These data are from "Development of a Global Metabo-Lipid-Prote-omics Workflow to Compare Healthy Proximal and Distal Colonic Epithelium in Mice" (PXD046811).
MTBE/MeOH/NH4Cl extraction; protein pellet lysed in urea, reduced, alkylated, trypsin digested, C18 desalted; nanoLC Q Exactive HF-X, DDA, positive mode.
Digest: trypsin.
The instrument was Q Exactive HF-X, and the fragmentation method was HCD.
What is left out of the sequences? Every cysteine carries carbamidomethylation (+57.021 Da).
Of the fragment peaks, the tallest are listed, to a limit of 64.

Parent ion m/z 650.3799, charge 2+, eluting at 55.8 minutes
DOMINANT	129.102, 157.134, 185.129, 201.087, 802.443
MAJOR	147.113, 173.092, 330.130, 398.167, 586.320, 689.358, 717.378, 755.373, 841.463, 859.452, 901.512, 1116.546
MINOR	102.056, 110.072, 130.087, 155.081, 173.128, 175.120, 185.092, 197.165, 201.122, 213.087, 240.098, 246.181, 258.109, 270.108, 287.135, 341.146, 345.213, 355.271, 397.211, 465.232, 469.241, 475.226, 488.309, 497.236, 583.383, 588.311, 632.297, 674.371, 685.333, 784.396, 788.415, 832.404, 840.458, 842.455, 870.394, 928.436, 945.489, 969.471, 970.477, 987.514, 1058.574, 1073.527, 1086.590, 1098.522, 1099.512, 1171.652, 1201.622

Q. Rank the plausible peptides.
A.
  KLLLDPSSTPTK (high, 99%)

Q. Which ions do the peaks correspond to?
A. {"129.102": "y1-H2O", "130.087": "y1-NH3", "147.113": "y1", "345.213": "y3", "355.271": "b3", "583.383": "b5", "717.378": "y7", "832.404": "y8", "945.489": "y9", "1058.574": "y10", "1171.652": "y11"}
Probably co-isolated: ALEQANGELEVK, 2+, precursor 650.84. Ions: b2 185.129, y2 246.181, y4 488.309, y6 674.371, y7 788.415, y8 859.452, y9 987.514